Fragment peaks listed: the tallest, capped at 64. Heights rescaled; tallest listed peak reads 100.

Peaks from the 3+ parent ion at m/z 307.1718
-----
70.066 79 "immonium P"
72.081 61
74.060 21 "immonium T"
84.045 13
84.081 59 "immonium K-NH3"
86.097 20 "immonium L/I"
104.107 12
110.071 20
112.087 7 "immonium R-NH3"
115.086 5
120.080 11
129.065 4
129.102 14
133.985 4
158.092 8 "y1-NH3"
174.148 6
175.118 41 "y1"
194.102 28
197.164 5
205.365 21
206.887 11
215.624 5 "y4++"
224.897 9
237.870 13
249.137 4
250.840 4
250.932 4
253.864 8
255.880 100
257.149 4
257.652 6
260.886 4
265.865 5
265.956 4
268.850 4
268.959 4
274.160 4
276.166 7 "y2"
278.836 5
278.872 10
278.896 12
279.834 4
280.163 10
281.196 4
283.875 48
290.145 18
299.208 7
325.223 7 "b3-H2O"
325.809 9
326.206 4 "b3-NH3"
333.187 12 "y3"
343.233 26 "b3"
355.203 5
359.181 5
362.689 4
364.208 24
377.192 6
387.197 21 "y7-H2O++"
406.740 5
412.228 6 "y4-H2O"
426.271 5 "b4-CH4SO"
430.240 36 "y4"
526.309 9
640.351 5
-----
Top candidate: KTIM[+15.9949]PGTR
Probability: 99%
Formula: C38H70N12O12S; Monoisotopic mass: 918.4957 Da; Matched intensity: 38%; Bond coverage: 5 of 7; Protein's organism: Mus musculus; Observed mass: 918.494 Da; Residues whose order the peaks leave open: K1-I3

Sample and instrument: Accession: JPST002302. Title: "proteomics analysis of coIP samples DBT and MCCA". Species sampled: Mus musculus. The sample: genotype: wild type; treatment: anti-MCCA antibody pull-down. Digested with trypsin. Instrument = Q Exactive; fragmentation = HCD.